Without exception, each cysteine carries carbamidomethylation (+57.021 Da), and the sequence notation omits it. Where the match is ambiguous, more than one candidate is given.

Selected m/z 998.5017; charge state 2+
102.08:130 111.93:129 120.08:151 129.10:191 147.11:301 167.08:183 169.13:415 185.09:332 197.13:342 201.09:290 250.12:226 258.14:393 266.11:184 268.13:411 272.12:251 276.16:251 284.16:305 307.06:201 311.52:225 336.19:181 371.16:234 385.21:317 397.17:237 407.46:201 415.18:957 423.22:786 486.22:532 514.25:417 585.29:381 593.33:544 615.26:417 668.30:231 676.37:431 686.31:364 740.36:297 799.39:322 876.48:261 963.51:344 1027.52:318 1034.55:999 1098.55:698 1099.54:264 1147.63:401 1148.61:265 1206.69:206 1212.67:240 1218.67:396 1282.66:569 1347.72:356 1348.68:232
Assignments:
mz,ion
147.11,y1
276.16,y2
423.22,y3
593.33,y5
740.36,y6
1027.52,y9
1098.55,y10
1282.66,y12
197.13,b2
284.16,b3
385.21,b4
514.25,b5
585.29,b6
129.10,y1-H2O
258.14,y2-H2O
676.37,y6-CH4SO
876.48,y8-CH4SO
963.51,y9-CH4SO
1034.55,y10-CH4SO
1147.63,y11-CH4SO
1218.67,y12-CH4SO
169.13,a2
272.12,AEA internal
415.18,PSTE internal
486.22,PSTEA internal
615.26,PSTEAE internal
120.08,F immonium
ID: VPSTEAEALASSLM(+15.99)GLFEK
Conf.: firm, 99%
Other possibilities: none found
Modifications: oxidation on M14; Calculated monoisotopic mass: 1994.9871 Da; Precursor mass error: +0.9 ppm; Backbone bonds with an ion: 13 of 18

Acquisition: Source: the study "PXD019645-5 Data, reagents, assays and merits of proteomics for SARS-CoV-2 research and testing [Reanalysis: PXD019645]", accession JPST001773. Digestion was done with trypsin. Instrument of acquisition: Orbitrap Fusion Lumos.